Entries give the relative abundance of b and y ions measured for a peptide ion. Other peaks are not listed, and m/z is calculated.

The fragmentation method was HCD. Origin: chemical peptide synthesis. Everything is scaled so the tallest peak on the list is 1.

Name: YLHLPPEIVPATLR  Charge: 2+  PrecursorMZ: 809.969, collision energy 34
175.119 / 0.040 = y1
414.214 / 0.900 = b3
498.298 / 0.030 = y9++
527.298 / 0.140 = b4
546.824 / 0.210 = y10++
557.341 / 0.060 = y5
656.409 / 0.020 = y6
769.493 / 0.040 = y7
898.536 / 0.020 = y8
995.588 / 0.090 = y9
1092.641 / 1.000 = y10
1205.725 / 0.090 = y11

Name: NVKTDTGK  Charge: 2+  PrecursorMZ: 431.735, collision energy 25
147.113 / 0.110 = y1
204.134 / 0.050 = y2
214.119 / 0.200 = b2
305.182 / 0.510 = y3
325.179 / 0.110 = y6++
374.714 / 0.180 = y7++
420.209 / 0.040 = y4
521.257 / 0.360 = y5
558.288 / 0.330 = b5
649.352 / 1.000 = y6
659.336 / 0.010 = b6
716.357 / 0.030 = b7
748.420 / 0.060 = y7

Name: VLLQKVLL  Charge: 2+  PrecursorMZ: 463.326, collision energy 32
132.102 / 0.247 = y1
213.160 / 0.944 = b2
245.186 / 0.135 = y2
326.244 / 0.090 = b3
357.250 / 0.090 = y6++
454.302 / 0.034 = b4
472.349 / 0.494 = y4
582.397 / 1.000 = b5
600.408 / 0.382 = y5
681.466 / 0.292 = b6
713.492 / 0.483 = y6
794.550 / 0.056 = b7
826.576 / 0.135 = y7

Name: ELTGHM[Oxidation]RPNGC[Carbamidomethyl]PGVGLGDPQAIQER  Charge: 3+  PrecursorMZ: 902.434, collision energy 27
175.119 / 0.091 = y1
421.230 / 0.136 = y7++
432.220 / 0.091 = y3
538.262 / 0.045 = b5
635.277 / 0.182 = b11++
712.314 / 0.136 = b13++
718.878 / 0.318 = y14++
761.848 / 0.364 = b14++
790.359 / 0.136 = b15++
841.453 / 1.000 = y7
846.901 / 0.182 = b16++
932.925 / 0.455 = b18++
956.480 / 0.136 = y8
1011.003 / 0.045 = y19++
1013.501 / 0.364 = y9
1084.520 / 0.091 = y20++
1126.585 / 0.091 = y10
1181.561 / 0.045 = y22++
1183.607 / 0.455 = y11
1269.546 / 0.091 = b11
1436.749 / 0.091 = y14